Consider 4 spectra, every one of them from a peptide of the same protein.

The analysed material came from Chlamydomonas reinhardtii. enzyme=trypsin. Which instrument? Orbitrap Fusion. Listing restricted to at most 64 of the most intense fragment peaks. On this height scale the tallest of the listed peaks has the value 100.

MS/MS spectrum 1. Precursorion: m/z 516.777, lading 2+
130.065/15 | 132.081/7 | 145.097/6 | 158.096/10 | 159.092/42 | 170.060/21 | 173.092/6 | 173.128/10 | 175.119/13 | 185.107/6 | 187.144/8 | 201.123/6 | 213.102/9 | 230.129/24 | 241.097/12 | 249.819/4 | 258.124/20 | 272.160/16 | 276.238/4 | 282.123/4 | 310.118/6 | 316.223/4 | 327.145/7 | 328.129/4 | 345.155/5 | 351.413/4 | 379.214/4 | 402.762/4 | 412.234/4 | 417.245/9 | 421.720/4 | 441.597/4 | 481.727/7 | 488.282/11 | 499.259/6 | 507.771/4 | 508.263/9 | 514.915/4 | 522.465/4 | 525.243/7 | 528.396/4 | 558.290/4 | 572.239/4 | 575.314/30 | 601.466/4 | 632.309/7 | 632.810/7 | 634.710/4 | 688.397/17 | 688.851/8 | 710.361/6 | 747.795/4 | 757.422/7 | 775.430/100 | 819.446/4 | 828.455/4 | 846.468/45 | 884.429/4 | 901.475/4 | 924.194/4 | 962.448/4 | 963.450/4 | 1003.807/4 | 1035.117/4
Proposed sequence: WASISALER (confidence 99%)
Ion assignments:
* 159.09 = imm W
* 173.13 = internal-SI-28
* 175.12 = y1
* 201.12 = internal-SI
* 230.13 = a2
* 258.12 = b2
* 272.16 = internal-ASI
* 327.15 = b3-18
* 345.16 = b3
* 379.21 = y7-18^2+
* 417.25 = y3
* 488.28 = y4
* 507.77 = p-18^2+
* 508.26 = p-17^2+
* 558.29 = y5-17
* 575.31 = y5
* 688.40 = y6
* 757.42 = y7-18
* 775.43 = y7
* 828.46 = y8-18
* 846.47 = y8

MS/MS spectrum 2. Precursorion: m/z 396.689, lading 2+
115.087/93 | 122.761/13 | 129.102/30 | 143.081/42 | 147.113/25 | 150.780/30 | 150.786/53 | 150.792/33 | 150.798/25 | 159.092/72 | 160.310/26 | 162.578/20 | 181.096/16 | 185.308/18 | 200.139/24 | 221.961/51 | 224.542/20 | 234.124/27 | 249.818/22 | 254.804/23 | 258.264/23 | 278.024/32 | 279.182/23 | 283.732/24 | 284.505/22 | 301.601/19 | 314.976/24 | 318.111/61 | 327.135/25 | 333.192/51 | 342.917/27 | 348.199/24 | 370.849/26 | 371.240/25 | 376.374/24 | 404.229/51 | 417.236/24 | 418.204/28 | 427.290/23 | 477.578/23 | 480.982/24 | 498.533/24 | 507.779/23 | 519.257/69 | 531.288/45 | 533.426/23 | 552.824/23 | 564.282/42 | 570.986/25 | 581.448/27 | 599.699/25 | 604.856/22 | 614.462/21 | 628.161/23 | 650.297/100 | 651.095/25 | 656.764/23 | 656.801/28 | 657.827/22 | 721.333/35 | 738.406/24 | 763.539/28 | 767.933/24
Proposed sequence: AAMDAWK (confidence 99%)
Ion assignments:
* 115.09 = a2
* 129.10 = y1-18
* 143.08 = b2
* 147.11 = y1
* 159.09 = imm W
* 318.11 = internal-AMD
* 333.19 = y2
* 404.23 = y3
* 519.26 = y4
* 650.30 = y5
* 721.33 = y6

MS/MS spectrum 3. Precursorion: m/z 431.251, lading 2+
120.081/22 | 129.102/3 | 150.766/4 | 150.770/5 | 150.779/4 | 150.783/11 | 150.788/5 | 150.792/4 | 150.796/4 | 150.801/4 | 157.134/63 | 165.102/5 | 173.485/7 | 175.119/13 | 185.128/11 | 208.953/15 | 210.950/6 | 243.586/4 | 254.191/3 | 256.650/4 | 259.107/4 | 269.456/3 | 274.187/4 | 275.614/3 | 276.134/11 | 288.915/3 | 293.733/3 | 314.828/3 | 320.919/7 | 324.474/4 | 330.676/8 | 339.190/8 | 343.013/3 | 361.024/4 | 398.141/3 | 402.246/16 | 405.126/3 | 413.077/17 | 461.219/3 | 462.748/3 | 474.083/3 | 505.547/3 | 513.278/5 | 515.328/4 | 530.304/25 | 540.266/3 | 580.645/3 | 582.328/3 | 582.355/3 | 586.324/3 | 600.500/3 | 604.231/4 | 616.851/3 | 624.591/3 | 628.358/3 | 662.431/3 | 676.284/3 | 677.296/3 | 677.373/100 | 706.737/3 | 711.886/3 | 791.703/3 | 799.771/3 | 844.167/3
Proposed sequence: AIFQQVR (confidence 98%)
Ion assignments:
* 120.08 = imm F
* 157.13 = a2
* 175.12 = y1
* 185.13 = b2
* 274.19 = y2
* 276.13 = internal-FQ
* 330.68 = y5-17^2+
* 339.19 = y5^2+
* 402.25 = y3
* 513.28 = y4-17
* 530.30 = y4
* 677.37 = y5

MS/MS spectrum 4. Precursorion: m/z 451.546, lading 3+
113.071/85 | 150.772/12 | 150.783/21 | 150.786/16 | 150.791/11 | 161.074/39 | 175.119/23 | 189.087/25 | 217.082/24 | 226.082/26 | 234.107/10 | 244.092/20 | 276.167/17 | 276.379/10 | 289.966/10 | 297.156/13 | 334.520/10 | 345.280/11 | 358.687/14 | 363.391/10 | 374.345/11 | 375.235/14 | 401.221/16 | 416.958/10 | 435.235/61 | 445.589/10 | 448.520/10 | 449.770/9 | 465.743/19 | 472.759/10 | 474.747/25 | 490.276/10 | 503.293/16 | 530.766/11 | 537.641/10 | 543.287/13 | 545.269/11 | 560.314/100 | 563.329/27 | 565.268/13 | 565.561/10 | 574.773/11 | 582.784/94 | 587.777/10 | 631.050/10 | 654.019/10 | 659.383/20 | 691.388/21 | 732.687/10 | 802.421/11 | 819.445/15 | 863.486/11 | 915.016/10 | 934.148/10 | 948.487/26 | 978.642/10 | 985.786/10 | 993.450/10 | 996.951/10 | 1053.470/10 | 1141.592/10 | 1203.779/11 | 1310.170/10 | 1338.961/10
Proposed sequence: GMSEEQQKPYR (confidence 99%)
Ion assignments:
* 161.07 = a2
* 175.12 = y1
* 435.24 = y3
* 465.74 = y7-18^2+
* 474.75 = y7^2+
* 563.33 = y4
* 582.78 = y9^2+
* 691.39 = y5
* 802.42 = y6-17
* 819.45 = y6
* 948.49 = y7

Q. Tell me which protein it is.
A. HMG box domain-containing protein (CHLRE_16g672300v5, A8J3F0).

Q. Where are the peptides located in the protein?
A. AIFQQVR (75-81), WASISALER (100-108), GMSEEQQKPYR (176-186), AAMDAWK (191-197).

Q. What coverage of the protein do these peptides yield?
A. 34 of 206 amino acid residues (17%).